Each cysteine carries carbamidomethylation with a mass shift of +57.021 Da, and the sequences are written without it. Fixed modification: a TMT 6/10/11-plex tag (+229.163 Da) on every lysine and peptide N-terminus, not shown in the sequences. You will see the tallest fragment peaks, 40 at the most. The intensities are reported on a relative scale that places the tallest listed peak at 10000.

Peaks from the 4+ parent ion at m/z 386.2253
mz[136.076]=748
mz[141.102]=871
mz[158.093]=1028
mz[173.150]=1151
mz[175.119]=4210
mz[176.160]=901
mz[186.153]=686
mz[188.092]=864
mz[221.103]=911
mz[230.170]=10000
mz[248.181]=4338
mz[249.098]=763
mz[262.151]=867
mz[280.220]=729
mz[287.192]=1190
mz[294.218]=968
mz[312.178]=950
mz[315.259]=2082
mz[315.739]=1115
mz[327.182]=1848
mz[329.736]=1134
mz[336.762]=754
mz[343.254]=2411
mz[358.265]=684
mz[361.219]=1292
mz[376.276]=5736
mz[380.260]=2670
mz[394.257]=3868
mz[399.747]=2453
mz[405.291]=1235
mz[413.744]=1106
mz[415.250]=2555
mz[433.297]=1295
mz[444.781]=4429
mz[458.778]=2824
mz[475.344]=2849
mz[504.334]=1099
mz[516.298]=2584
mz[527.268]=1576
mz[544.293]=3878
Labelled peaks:
| m/z | ion |
|---|---|
| 158.09 | y1-17 |
| 175.12 | y1 |
| 230.17 | cleaved tag |
| 294.22 | b1^2 |
| 312.18 | y2 |
| 329.74 | b2^2 |
| 394.26 | b3^2 |
| 458.78 | b4^2 |
| 527.27 | y4 |
Match: KAEEVSQHR (secure, 99%)
PTMs: only the fixed ones
Molecular formula: C60[13C]8H114N18[15N]2O20
Precursor mass error: -0.4 ppm
Backbone bonds with an ion: 7 of 8
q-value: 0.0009
Protein match: Transport and Golgi organization protein 1 homolog (Mia3, Q8BI84)
Protein's organism: Mus musculus
Measured neutral mass: 1540.872 Da

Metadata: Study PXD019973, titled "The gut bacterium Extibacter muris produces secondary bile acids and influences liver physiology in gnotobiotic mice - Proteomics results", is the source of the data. This sample is of Mus musculus origin. Proteins were subjected to digestion with trypsin. Tandem mass spectra were obtained on Q Exactive HF.